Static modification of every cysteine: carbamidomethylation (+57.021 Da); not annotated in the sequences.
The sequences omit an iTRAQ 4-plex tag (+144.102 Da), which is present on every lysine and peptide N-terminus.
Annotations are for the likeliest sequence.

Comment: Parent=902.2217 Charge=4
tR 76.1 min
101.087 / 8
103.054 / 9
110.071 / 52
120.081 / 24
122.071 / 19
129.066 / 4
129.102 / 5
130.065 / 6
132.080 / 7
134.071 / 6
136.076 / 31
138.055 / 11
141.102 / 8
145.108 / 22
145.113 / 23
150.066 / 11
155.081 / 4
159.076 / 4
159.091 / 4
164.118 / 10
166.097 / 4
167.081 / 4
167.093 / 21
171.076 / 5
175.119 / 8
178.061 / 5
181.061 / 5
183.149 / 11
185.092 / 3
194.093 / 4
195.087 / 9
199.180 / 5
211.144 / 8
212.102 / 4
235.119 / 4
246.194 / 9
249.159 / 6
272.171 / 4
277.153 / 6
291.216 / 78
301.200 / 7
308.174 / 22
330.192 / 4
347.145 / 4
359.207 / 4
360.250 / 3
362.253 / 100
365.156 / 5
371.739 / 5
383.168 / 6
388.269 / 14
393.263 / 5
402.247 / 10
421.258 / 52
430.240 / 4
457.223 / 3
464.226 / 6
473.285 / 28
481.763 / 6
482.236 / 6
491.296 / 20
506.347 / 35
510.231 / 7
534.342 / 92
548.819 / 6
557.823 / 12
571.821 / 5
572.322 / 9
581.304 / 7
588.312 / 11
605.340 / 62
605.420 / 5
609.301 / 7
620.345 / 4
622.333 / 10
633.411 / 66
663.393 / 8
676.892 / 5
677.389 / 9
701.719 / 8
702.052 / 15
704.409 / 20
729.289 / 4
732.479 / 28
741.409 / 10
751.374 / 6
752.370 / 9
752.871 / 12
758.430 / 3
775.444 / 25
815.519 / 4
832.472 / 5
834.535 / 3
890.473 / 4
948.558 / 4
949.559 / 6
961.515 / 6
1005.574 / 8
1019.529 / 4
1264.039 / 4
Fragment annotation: 291.22 = y1 +K, 362.25 = y2 +A, 491.30 = y3 +E, 605.34 = y4 +N, 704.41 = y5 +V, 775.44 = y6 +A, 890.47 = y7 +D, 752.37 = y13 2+, 308.17 = b1 +Y, 421.26 = b2 +L, 534.34 = b3 +I, 633.41 = b4 +V, 732.48 = b5 +V, 948.56 = b7 +TD, 1005.57 = b8 +G, 571.82 = b9 2+ +H, 620.35 = b10 2+ +P, 676.89 = b11 2+ +L, 741.41 = b12 2+ +E, 701.72 = b16 3+, 473.29 = y3-H2O, 588.31 = y4-NH3, 815.52 = b6-H2O, 393.26 = a2, 506.35 = a3, 605.42 = a4, 167.09 = GH-CO internal, 183.15 = PL-CO internal, 195.09 = GH internal, 211.14 = PL internal, 235.12 = HP internal, 402.25 = KE internal, 622.33 = EGYK internal, 832.47 = PLEGYK internal, 110.07 = imm(H), 136.08 = imm(Y), 702.05 = b16 3+ 13C, 752.87 = y13 2+ 13C
Ranked matches:
1. YLIVVTDGHPLEGYKEPCGGLEDAVNEAK | 99%
Molecular formula: C152[13C]9H253N38[15N]3O50S
Calculated mass: 3604.8449 Da
Share of listed intensity explained: 67%
Bond coverage: 19 of 28
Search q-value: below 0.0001
Protein match: Collagen alpha-1(VI) chain (COL6A1, P12109)
Protein positions: 152-180
Protein's organism: Homo sapiens
Residues whose order the peaks leave open: T6-D7, G13-E16, P17-E22

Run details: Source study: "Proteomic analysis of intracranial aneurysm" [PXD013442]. Material from Homo sapiens was analysed. Proteins were proteolysed with trypsin. Instrument = LTQ Orbitrap; fragmentation = HCD.